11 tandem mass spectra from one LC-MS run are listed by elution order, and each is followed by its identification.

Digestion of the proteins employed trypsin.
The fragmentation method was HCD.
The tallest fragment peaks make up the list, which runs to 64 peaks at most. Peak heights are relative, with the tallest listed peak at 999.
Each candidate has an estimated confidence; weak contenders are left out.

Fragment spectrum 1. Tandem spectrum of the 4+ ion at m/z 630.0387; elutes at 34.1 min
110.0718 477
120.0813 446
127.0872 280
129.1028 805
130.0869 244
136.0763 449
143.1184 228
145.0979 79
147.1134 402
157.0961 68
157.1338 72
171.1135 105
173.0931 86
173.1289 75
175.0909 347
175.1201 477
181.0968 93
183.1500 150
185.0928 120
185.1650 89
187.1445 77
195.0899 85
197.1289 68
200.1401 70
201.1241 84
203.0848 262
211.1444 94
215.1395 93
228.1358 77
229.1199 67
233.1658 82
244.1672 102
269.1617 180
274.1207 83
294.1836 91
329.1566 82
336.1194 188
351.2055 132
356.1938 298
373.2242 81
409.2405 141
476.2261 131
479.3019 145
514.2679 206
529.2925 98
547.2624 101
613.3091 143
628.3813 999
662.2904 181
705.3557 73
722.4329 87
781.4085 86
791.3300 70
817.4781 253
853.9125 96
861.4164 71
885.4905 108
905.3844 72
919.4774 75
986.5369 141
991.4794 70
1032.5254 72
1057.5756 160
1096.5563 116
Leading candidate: RGDFADENNATTESDIEETFKK - fairly confident, 90%
Marked peaks:
110.0718 477 ?
120.0813 446 Imm-F
127.0872 280 ?
129.1028 805 y1-H2O+
130.0869 244 y1-NH3+
136.0763 449 ?
143.1184 228 ?
145.0979 79 ?
147.1134 402 y1+
157.0961 68 ?
157.1338 72 ?
171.1135 105 ?
173.0931 86 ?
173.1289 75 ?
175.0909 347 ?
175.1201 477 ?
181.0968 93 ?
183.1500 150 ?
185.0928 120 ?
185.1650 89 ?
187.1445 77 ?
195.0899 85 ?
197.1289 68 ?
200.1401 70 ?
201.1241 84 ?
203.0848 262 ?
211.1444 94 ?
215.1395 93 ?
228.1358 77 ?
229.1199 67 ?
233.1658 82 ?
244.1672 102 ?
269.1617 180 ?
274.1207 83 ?
294.1836 91 ?
329.1566 82 b3+
336.1194 188 ?
351.2055 132 ?
356.1938 298 ?
373.2242 81 ?
409.2405 141 ?
476.2261 131 b4+
479.3019 145 ?
514.2679 206 ?
529.2925 98 ?
547.2624 101 b5+
613.3091 143 y10++
628.3813 999 ?
662.2904 181 b6+
705.3557 73 y12-H2O++
722.4329 87 ?
781.4085 86 y6+
791.3300 70 b7+
817.4781 253 ?
853.9125 96 ?
861.4164 71 ?
885.4905 108 ?
905.3844 72 b8+
919.4774 75 ?
986.5369 141 ?
991.4794 70 ?
1032.5254 72 ?
1057.5756 160 ?
1096.5563 116 y9+

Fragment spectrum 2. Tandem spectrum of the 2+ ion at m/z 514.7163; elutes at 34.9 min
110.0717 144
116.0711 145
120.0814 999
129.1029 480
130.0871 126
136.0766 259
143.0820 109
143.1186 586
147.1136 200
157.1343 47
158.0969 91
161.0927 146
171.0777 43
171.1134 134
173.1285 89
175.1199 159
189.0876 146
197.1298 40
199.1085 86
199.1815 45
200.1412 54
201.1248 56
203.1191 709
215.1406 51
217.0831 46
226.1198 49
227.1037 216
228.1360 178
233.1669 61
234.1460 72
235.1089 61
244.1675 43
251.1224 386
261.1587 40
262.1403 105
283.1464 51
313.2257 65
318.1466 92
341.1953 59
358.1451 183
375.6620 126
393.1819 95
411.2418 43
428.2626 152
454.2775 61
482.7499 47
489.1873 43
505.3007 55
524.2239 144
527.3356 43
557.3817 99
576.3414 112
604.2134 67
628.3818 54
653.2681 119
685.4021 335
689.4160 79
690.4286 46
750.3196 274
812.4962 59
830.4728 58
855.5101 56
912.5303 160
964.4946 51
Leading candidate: FMPEMMDK - confident, 99%
Marked peaks:
110.0717 144 ?
116.0711 145 ?
120.0814 999 Imm-F
129.1029 480 y1-H2O+
130.0871 126 y1-NH3+
136.0766 259 ?
143.0820 109 ?
143.1186 586 ?
147.1136 200 y1+
157.1343 47 ?
158.0969 91 ?
161.0927 146 ?
171.0777 43 ?
171.1134 134 ?
173.1285 89 ?
175.1199 159 ?
189.0876 146 ?
197.1298 40 ?
199.1085 86 ?
199.1815 45 ?
200.1412 54 ?
201.1248 56 ?
203.1191 709 ?
215.1406 51 ?
217.0831 46 ?
226.1198 49 ?
227.1037 216 ?
228.1360 178 ?
233.1669 61 ?
234.1460 72 ?
235.1089 61 ?
244.1675 43 ?
251.1224 386 a2+
261.1587 40 ?
262.1403 105 y2+
283.1464 51 ?
313.2257 65 ?
318.1466 92 ?
341.1953 59 ?
358.1451 183 int. MPE
375.6620 126 y6++
393.1819 95 y3+
411.2418 43 ?
428.2626 152 ?
454.2775 61 ?
482.7499 47 ?
489.1873 43 int. MPEM
505.3007 55 ?
524.2239 144 y4+
527.3356 43 ?
557.3817 99 ?
576.3414 112 ?
604.2134 67 int. PEMMD
628.3818 54 ?
653.2681 119 y5+
685.4021 335 ?
689.4160 79 ?
690.4286 46 ?
750.3196 274 y6+
812.4962 59 ?
830.4728 58 ?
855.5101 56 ?
912.5303 160 ?
964.4946 51 ?

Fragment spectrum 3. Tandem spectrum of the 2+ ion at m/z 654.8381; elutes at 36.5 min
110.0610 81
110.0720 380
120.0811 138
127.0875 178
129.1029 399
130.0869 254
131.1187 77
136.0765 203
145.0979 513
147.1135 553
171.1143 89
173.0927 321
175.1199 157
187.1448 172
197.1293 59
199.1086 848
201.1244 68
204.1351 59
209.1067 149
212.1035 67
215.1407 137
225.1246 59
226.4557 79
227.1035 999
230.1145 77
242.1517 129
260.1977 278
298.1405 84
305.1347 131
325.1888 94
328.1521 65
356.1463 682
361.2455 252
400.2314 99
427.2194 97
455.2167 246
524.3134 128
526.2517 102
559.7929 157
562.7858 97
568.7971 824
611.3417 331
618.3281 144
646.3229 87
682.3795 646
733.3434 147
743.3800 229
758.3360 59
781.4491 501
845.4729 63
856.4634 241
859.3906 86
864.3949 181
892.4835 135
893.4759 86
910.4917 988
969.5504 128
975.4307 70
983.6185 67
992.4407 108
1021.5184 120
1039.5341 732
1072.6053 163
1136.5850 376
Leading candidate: ATPEEVASYTLK - confident, 99%
Marked peaks:
110.0610 81 ?
110.0720 380 ?
120.0811 138 ?
127.0875 178 ?
129.1029 399 y1-H2O+
130.0869 254 y1-NH3+
131.1187 77 ?
136.0765 203 Imm-Y
145.0979 513 a2+
147.1135 553 y1+
171.1143 89 int. VA
173.0927 321 b2+
175.1199 157 ?
187.1448 172 int. TL-CO
197.1293 59 int. TL-H2O
199.1086 848 int. TP
201.1244 68 ?
204.1351 59 ?
209.1067 149 ?
212.1035 67 ?
215.1407 137 int. TL
225.1246 59 ?
226.4557 79 ?
227.1035 999 int. PE
230.1145 77 ?
242.1517 129 a3+
260.1977 278 y2+
298.1405 84 ?
305.1347 131 ?
325.1888 94 ?
328.1521 65 int. TPE
356.1463 682 int. PEE
361.2455 252 y3+
400.2314 99 ?
427.2194 97 ?
455.2167 246 int. PEEV
524.3134 128 y4+
526.2517 102 int. PEEVA
559.7929 157 y10-H2O++
562.7858 97 ?
568.7971 824 y10++
611.3417 331 y5+
618.3281 144 ?
646.3229 87 p-NH3++
682.3795 646 y6+
733.3434 147 ?
743.3800 229 ?
758.3360 59 ?
781.4491 501 y7+
845.4729 63 ?
856.4634 241 ?
859.3906 86 ?
864.3949 181 ?
892.4835 135 y8-H2O+
893.4759 86 ?
910.4917 988 y8+
969.5504 128 ?
975.4307 70 ?
983.6185 67 ?
992.4407 108 ?
1021.5184 120 y9-H2O+
1039.5341 732 y9+
1072.6053 163 ?
1136.5850 376 y10+

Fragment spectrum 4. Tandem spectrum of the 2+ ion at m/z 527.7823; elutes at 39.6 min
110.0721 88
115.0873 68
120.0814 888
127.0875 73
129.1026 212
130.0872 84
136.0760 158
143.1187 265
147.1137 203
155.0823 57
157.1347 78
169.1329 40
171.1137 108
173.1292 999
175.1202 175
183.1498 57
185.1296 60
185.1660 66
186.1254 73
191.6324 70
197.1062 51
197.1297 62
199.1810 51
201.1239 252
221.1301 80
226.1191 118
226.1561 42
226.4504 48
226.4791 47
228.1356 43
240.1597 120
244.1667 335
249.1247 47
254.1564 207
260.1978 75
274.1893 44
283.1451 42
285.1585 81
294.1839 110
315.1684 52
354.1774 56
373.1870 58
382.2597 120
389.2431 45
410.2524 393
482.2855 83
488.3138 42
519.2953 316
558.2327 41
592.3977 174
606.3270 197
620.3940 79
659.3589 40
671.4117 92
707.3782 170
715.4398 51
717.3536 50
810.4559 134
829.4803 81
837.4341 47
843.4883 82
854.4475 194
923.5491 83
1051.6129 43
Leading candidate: SLFTSPQFK - confident, 99%
Marked peaks:
110.0721 88 ?
115.0873 68 ?
120.0814 888 Imm-F
127.0875 73 ?
129.1026 212 y1-H2O+
130.0872 84 y1-NH3+
136.0760 158 ?
143.1187 265 ?
147.1137 203 y1+
155.0823 57 ?
157.1347 78 ?
169.1329 40 ?
171.1137 108 ?
173.1292 999 a2+
175.1202 175 ?
183.1498 57 ?
185.1296 60 ?
185.1660 66 ?
186.1254 73 ?
191.6324 70 ?
197.1062 51 ?
197.1297 62 ?
199.1810 51 ?
201.1239 252 b2+
221.1301 80 int. FT-CO
226.1191 118 int. PQ
226.1561 42 ?
226.4504 48 ?
226.4791 47 ?
228.1356 43 ?
240.1597 120 ?
244.1667 335 ?
249.1247 47 int. FT
254.1564 207 ?
260.1978 75 ?
274.1893 44 ?
283.1451 42 ?
285.1585 81 ?
294.1839 110 y2+
315.1684 52 ?
354.1774 56 ?
373.1870 58 int. PQF
382.2597 120 ?
389.2431 45 ?
410.2524 393 ?
482.2855 83 ?
488.3138 42 ?
519.2953 316 y4+
558.2327 41 ?
592.3977 174 ?
606.3270 197 y5+
620.3940 79 ?
659.3589 40 ?
671.4117 92 ?
707.3782 170 y6+
715.4398 51 ?
717.3536 50 ?
810.4559 134 ?
829.4803 81 ?
837.4341 47 ?
843.4883 82 ?
854.4475 194 y7+
923.5491 83 ?
1051.6129 43 ?

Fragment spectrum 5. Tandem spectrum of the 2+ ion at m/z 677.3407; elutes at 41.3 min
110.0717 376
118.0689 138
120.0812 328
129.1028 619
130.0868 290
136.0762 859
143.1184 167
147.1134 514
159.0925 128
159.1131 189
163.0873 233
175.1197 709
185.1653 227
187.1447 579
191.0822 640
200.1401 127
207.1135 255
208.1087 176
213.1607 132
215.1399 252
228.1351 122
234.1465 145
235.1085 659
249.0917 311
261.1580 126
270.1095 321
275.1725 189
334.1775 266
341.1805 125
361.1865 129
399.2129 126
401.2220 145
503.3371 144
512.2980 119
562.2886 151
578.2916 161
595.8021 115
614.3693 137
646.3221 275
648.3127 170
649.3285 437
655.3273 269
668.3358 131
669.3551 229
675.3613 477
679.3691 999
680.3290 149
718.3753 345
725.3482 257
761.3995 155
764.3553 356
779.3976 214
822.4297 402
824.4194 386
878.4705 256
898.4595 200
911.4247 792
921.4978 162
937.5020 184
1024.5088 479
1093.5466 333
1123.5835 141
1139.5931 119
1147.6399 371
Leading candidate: M(ox)TNIVVSDMISK - fairly confident, 90%
Marked peaks:
110.0717 376 ?
118.0689 138 ?
120.0812 328 ?
129.1028 619 y1-H2O+
130.0868 290 y1-NH3+
136.0762 859 ?
143.1184 167 ?
147.1134 514 y1+
159.0925 128 ?
159.1131 189 ?
163.0873 233 ?
175.1197 709 ?
185.1653 227 ?
187.1447 579 ?
191.0822 640 ?
200.1401 127 ?
207.1135 255 ?
208.1087 176 ?
213.1607 132 ?
215.1399 252 ?
228.1351 122 ?
234.1465 145 y2+
235.1085 659 ?
249.0917 311 b2+
261.1580 126 ?
270.1095 321 ?
275.1725 189 ?
334.1775 266 ?
341.1805 125 ?
361.1865 129 ?
399.2129 126 ?
401.2220 145 ?
503.3371 144 ?
512.2980 119 ?
562.2886 151 ?
578.2916 161 ?
595.8021 115 ?
614.3693 137 ?
646.3221 275 ?
648.3127 170 ?
649.3285 437 ?
655.3273 269 ?
668.3358 131 p-H2O++
669.3551 229 ?
675.3613 477 ?
679.3691 999 ?
680.3290 149 y6+
718.3753 345 ?
725.3482 257 ?
761.3995 155 b7+
764.3553 356 ?
779.3976 214 y7+
822.4297 402 ?
824.4194 386 ?
878.4705 256 y8+
898.4595 200 ?
911.4247 792 ?
921.4978 162 ?
937.5020 184 ?
1024.5088 479 ?
1093.5466 333 ?
1123.5835 141 ?
1139.5931 119 ?
1147.6399 371 ?

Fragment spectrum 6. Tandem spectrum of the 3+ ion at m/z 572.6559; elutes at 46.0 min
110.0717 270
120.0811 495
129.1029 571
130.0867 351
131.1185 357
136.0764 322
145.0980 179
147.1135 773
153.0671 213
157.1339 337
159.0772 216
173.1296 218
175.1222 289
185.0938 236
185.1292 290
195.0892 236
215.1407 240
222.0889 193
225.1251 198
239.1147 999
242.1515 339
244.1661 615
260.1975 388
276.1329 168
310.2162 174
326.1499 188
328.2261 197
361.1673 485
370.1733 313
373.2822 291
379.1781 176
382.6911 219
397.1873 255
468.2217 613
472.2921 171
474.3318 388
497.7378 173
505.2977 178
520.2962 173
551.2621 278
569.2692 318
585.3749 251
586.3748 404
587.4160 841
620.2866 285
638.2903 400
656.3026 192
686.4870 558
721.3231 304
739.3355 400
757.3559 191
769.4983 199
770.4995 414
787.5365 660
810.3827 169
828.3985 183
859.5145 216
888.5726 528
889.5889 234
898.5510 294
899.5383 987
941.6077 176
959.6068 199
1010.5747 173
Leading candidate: THSAATSTATTVLTLLK - confident, 99%
Marked peaks:
110.0717 270 Imm-H
120.0811 495 ?
129.1029 571 y1-H2O+
130.0867 351 y1-NH3+
131.1185 357 ?
136.0764 322 ?
145.0980 179 ?
147.1135 773 y1+
153.0671 213 ?
157.1339 337 ?
159.0772 216 int. SA
173.1296 218 ?
175.1222 289 ?
185.0938 236 ?
185.1292 290 ?
195.0892 236 ?
215.1407 240 int. LT
222.0889 193 ?
225.1251 198 ?
239.1147 999 b2+
242.1515 339 ?
244.1661 615 ?
260.1975 388 y2+
276.1329 168 b6-H2O++
310.2162 174 int. LTL-H2O
326.1499 188 b3+
328.2261 197 int. LTL
361.1673 485 ?
370.1733 313 b8-H2O++
373.2822 291 y3+
379.1781 176 b8++
382.6911 219 ?
397.1873 255 b4+
468.2217 613 b5+
472.2921 171 ?
474.3318 388 y4+
497.7378 173 ?
505.2977 178 ?
520.2962 173 ?
551.2621 278 b6-H2O+
569.2692 318 b6+
585.3749 251 ?
586.3748 404 ?
587.4160 841 y5+
620.2866 285 ?
638.2903 400 b7-H2O+
656.3026 192 b7+
686.4870 558 y6+
721.3231 304 ?
739.3355 400 b8-H2O+
757.3559 191 b8+
769.4983 199 ?
770.4995 414 y7-NH3+
787.5365 660 y7+
810.3827 169 b9-H2O+
828.3985 183 b9+
859.5145 216 ?
888.5726 528 y8+
889.5889 234 ?
898.5510 294 ?
899.5383 987 ?
941.6077 176 y9-H2O+
959.6068 199 y9+
1010.5747 173 ?

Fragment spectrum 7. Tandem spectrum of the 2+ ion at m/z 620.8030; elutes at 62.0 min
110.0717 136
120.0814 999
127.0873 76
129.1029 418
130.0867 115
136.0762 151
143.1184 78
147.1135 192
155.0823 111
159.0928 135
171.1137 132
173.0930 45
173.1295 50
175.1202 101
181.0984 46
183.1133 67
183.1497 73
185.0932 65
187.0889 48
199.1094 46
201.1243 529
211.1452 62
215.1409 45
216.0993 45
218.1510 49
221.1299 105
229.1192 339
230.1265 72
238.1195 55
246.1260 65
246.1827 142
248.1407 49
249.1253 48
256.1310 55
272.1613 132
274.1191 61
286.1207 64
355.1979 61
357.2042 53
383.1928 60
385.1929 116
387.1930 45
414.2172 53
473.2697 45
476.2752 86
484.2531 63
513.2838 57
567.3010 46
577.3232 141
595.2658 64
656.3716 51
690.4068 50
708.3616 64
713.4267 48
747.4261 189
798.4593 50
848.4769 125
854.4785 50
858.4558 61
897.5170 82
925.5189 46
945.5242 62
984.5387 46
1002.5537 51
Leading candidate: QFAWLFDDAK - fairly confident, 90%
Marked peaks:
110.0717 136 ?
120.0814 999 Imm-F
127.0873 76 ?
129.1029 418 y1-H2O+
130.0867 115 y1-NH3+
136.0762 151 ?
143.1184 78 ?
147.1135 192 y1+
155.0823 111 ?
159.0928 135 Imm-W
171.1137 132 ?
173.0930 45 ?
173.1295 50 ?
175.1202 101 ?
181.0984 46 ?
183.1133 67 ?
183.1497 73 ?
185.0932 65 ?
187.0889 48 ?
199.1094 46 ?
201.1243 529 y2-NH3+
211.1452 62 ?
215.1409 45 ?
216.0993 45 ?
218.1510 49 y2+
221.1299 105 ?
229.1192 339 ?
230.1265 72 ?
238.1195 55 ?
246.1260 65 ?
246.1827 142 ?
248.1407 49 a2+
249.1253 48 ?
256.1310 55 ?
272.1613 132 ?
274.1191 61 ?
286.1207 64 ?
355.1979 61 ?
357.2042 53 ?
383.1928 60 ?
385.1929 116 ?
387.1930 45 ?
414.2172 53 ?
473.2697 45 ?
476.2752 86 ?
484.2531 63 ?
513.2838 57 ?
567.3010 46 ?
577.3232 141 ?
595.2658 64 y5+
656.3716 51 ?
690.4068 50 ?
708.3616 64 y6+
713.4267 48 ?
747.4261 189 ?
798.4593 50 ?
848.4769 125 ?
854.4785 50 ?
858.4558 61 ?
897.5170 82 ?
925.5189 46 ?
945.5242 62 ?
984.5387 46 ?
1002.5537 51 ?

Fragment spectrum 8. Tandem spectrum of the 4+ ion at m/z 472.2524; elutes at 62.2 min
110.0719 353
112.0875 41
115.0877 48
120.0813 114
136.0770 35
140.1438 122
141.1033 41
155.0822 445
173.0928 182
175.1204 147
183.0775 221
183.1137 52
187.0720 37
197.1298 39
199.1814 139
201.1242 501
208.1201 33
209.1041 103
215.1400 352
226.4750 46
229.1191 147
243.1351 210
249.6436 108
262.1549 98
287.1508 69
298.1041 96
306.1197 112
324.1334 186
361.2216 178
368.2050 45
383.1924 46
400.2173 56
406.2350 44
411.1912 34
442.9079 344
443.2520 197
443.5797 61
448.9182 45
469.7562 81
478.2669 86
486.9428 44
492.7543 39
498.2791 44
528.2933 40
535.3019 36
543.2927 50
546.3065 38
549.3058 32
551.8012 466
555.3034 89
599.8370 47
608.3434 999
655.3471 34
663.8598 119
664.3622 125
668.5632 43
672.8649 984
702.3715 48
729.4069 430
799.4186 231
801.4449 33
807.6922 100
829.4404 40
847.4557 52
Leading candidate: EADLLELFRPFGHVSR - confident, 99%
Marked peaks:
110.0719 353 Imm-H
112.0875 41 Imm-R-NH3
115.0877 48 ?
120.0813 114 Imm-F
136.0770 35 ?
140.1438 122 ?
141.1033 41 ?
155.0822 445 ?
173.0928 182 a2+
175.1204 147 y1+
183.0775 221 b2-H2O+
183.1137 52 ?
187.0720 37 int. AD
197.1298 39 ?
199.1814 139 ?
201.1242 501 int. DL-CO
208.1201 33 ?
209.1041 103 ?
215.1400 352 int. LE-CO
226.4750 46 ?
229.1191 147 int. DL
243.1351 210 int. LE
249.6436 108 y4++
262.1549 98 y2+
287.1508 69 ?
298.1041 96 b3-H2O+
306.1197 112 ?
324.1334 186 ?
361.2216 178 y3+
368.2050 45 y9+++
383.1924 46 ?
400.2173 56 y7++
406.2350 44 ?
411.1912 34 b4-H2O+
442.9079 344 ?
443.2520 197 ?
443.5797 61 ?
448.9182 45 y11+++
469.7562 81 y8-NH3++
478.2669 86 y8++
486.9428 44 ?
492.7543 39 ?
498.2791 44 y4+
528.2933 40 ?
535.3019 36 ?
543.2927 50 y9-NH3++
546.3065 38 int. ELFR
549.3058 32 ?
551.8012 466 y9++
555.3034 89 y5+
599.8370 47 y10-NH3++
608.3434 999 y10++
655.3471 34 ?
663.8598 119 y11-H2O++
664.3622 125 y11-H2O++ M+1
668.5632 43 ?
672.8649 984 y11++
702.3715 48 y6+
729.4069 430 y12++
799.4186 231 y7+
801.4449 33 ?
807.6922 100 ?
829.4404 40 ?
847.4557 52 ?

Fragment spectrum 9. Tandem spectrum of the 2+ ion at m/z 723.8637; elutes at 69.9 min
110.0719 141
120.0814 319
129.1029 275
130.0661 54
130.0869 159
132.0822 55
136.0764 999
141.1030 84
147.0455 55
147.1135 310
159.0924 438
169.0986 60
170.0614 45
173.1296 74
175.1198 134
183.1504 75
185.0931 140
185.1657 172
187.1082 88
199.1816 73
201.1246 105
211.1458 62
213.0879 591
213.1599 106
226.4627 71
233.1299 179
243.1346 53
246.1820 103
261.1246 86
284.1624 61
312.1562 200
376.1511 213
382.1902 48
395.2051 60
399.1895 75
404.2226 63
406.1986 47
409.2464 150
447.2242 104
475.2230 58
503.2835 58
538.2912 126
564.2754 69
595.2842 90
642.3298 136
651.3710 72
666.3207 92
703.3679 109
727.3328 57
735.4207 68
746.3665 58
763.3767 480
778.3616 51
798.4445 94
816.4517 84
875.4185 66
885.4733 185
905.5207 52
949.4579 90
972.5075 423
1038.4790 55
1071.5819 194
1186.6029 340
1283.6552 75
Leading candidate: YPDVSSFLEYVK - confident, 99%
Marked peaks:
110.0719 141 ?
120.0814 319 Imm-F
129.1029 275 y1-H2O+
130.0661 54 ?
130.0869 159 y1-NH3+
132.0822 55 ?
136.0764 999 Imm-Y
141.1030 84 ?
147.0455 55 ?
147.1135 310 y1+
159.0924 438 ?
169.0986 60 int. VS-H2O
170.0614 45 ?
173.1296 74 ?
175.1198 134 ?
183.1504 75 ?
185.0931 140 int. PD-CO
185.1657 172 ?
187.1082 88 int. VS
199.1816 73 ?
201.1246 105 ?
211.1458 62 ?
213.0879 591 int. PD
213.1599 106 ?
226.4627 71 ?
233.1299 179 a2+
243.1346 53 int. LE
246.1820 103 y2+
261.1246 86 b2+
284.1624 61 ?
312.1562 200 int. PDV
376.1511 213 b3+
382.1902 48 ?
395.2051 60 ?
399.1895 75 int. PDVS
404.2226 63 ?
406.1986 47 int. LEY
409.2464 150 y3+
447.2242 104 a4+
475.2230 58 b4+
503.2835 58 ?
538.2912 126 y4+
564.2754 69 ?
595.2842 90 ?
642.3298 136 y11++
651.3710 72 y5+
666.3207 92 ?
703.3679 109 ?
727.3328 57 ?
735.4207 68 ?
746.3665 58 ?
763.3767 480 ?
778.3616 51 ?
798.4445 94 y6+
816.4517 84 ?
875.4185 66 ?
885.4733 185 y7+
905.5207 52 ?
949.4579 90 ?
972.5075 423 y8+
1038.4790 55 b9+
1071.5819 194 y9+
1186.6029 340 y10+
1283.6552 75 y11+
Probable co-eluting peptide: VLATSAVFGEEIWPAAEYGR, charge 3, m/z 722.70; its peaks: 175.1198 (y1+), 213.1599 (b2+), 395.2051 (y3+), 595.2842 (y5+), 666.3207 (y6+), 763.3767 (y7+), 949.4579 (y8+)

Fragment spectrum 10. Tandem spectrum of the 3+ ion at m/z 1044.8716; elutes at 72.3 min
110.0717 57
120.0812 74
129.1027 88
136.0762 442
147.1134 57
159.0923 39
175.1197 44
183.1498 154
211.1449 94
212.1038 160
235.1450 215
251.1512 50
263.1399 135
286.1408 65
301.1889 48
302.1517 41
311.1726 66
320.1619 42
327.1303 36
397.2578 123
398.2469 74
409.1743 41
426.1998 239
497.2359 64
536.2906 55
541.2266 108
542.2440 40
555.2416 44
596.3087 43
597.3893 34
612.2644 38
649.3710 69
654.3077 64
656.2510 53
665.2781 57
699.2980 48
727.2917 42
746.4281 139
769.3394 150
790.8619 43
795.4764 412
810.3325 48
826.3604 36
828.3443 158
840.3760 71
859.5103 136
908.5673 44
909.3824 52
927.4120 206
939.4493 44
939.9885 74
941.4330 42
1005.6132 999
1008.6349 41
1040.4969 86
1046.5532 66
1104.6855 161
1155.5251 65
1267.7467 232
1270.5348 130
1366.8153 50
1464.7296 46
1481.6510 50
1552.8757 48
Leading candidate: VYGSYEEVLDDPNVDAVYVPLPTSLHIK - fairly confident, 90%
Marked peaks:
110.0717 57 Imm-H
120.0812 74 ?
129.1027 88 y1-H2O+
136.0762 442 Imm-Y
147.1134 57 y1+
159.0923 39 ?
175.1197 44 ?
183.1498 154 int. PL-CO
211.1449 94 int. PL
212.1038 160 int. PN
235.1450 215 a2+
251.1512 50 int. LH
263.1399 135 b2+
286.1408 65 int. VDA
301.1889 48 ?
302.1517 41 b3-H2O+
311.1726 66 int. PNV
320.1619 42 b3+
327.1303 36 int. DPN
397.2578 123 y3+
398.2469 74 ?
409.1743 41 ?
426.1998 239 int. DPNV
497.2359 64 int. PNVDA
536.2906 55 ?
541.2266 108 ?
542.2440 40 ?
555.2416 44 ?
596.3087 43 int. PNVDAV
597.3893 34 ?
612.2644 38 ?
649.3710 69 int. PTSLHI
654.3077 64 ?
656.2510 53 ?
665.2781 57 ?
699.2980 48 b6+
727.2917 42 ?
746.4281 139 ?
769.3394 150 ?
790.8619 43 ?
795.4764 412 y7+
810.3325 48 b7-H2O+
826.3604 36 ?
828.3443 158 b7+
840.3760 71 ?
859.5103 136 ?
908.5673 44 y8+
909.3824 52 ?
927.4120 206 b8+
939.4493 44 ?
939.9885 74 ?
941.4330 42 ?
1005.6132 999 y9+
1008.6349 41 ?
1040.4969 86 b9+
1046.5532 66 ?
1104.6855 161 y10+
1155.5251 65 b10+
1267.7467 232 y11+
1270.5348 130 ?
1366.8153 50 y12+
1464.7296 46 ?
1481.6510 50 b13+
1552.8757 48 y14+

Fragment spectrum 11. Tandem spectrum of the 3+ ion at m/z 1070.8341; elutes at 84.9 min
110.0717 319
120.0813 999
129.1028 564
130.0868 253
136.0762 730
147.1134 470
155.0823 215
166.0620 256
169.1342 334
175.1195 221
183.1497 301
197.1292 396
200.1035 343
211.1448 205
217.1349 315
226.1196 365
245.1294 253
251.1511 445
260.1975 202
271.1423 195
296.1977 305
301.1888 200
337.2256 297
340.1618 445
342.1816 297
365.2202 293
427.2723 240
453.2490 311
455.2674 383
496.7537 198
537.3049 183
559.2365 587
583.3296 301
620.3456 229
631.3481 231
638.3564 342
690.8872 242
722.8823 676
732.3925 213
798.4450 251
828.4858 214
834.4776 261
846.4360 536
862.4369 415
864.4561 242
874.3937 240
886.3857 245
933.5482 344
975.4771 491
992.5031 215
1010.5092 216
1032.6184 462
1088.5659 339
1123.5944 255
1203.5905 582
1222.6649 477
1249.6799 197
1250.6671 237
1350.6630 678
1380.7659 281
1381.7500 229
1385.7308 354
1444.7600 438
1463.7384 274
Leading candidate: DKDAEPTEFEESVAQALFDLENTNQELK - fairly confident, 90%
Marked peaks:
110.0717 319 ?
120.0813 999 Imm-F
129.1028 564 y1-H2O+
130.0868 253 y1-NH3+
136.0762 730 ?
147.1134 470 y1+
155.0823 215 ?
166.0620 256 ?
169.1342 334 ?
175.1195 221 ?
183.1497 301 ?
197.1292 396 ?
200.1035 343 ?
211.1448 205 ?
217.1349 315 ?
226.1196 365 b2-H2O+
245.1294 253 ?
251.1511 445 ?
260.1975 202 y2+
271.1423 195 int. AQA
296.1977 305 ?
301.1888 200 ?
337.2256 297 ?
340.1618 445 ?
342.1816 297 ?
365.2202 293 ?
427.2723 240 ?
453.2490 311 ?
455.2674 383 ?
496.7537 198 ?
537.3049 183 ?
559.2365 587 b5+
583.3296 301 ?
620.3456 229 ?
631.3481 231 y5+
638.3564 342 ?
690.8872 242 ?
722.8823 676 ?
732.3925 213 y6+
798.4450 251 ?
828.4858 214 ?
834.4776 261 ?
846.4360 536 y7+
862.4369 415 ?
864.4561 242 ?
874.3937 240 b16++
886.3857 245 b8+
933.5482 344 ?
975.4771 491 y8+
992.5031 215 ?
1010.5092 216 ?
1032.6184 462 ?
1088.5659 339 y9+
1123.5944 255 ?
1203.5905 582 y10+
1222.6649 477 ?
1249.6799 197 ?
1250.6671 237 ?
1350.6630 678 y11+
1380.7659 281 ?
1381.7500 229 ?
1385.7308 354 ?
1444.7600 438 ?
1463.7384 274 y12+